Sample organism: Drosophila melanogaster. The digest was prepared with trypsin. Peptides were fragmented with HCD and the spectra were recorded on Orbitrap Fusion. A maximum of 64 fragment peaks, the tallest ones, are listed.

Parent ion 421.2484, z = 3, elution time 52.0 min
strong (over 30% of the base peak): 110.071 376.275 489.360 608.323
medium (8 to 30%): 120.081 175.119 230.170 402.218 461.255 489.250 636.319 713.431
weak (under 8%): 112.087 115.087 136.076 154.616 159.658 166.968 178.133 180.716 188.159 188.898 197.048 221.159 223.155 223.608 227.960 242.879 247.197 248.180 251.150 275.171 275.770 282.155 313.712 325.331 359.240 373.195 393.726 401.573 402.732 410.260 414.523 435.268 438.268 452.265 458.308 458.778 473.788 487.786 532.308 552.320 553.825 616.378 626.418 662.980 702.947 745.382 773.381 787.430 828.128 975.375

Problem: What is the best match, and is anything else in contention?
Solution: (tmt)-GDSFHIK(tmt) (probable)

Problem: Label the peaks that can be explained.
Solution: 110.071 immonium H, 120.081 immonium F, 223.155 internal-HI-CO, 230.170 tag ion, 251.150 internal-HI, 313.712 y3^2, 376.275 y1, 402.218 b2, 461.255 a3, 489.250 b3, 489.360 y2, 608.323 a4, 626.418 y3, 636.319 b4, 745.382 a5, 773.381 b5

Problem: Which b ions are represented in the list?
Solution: b2, b3, b4 and b5.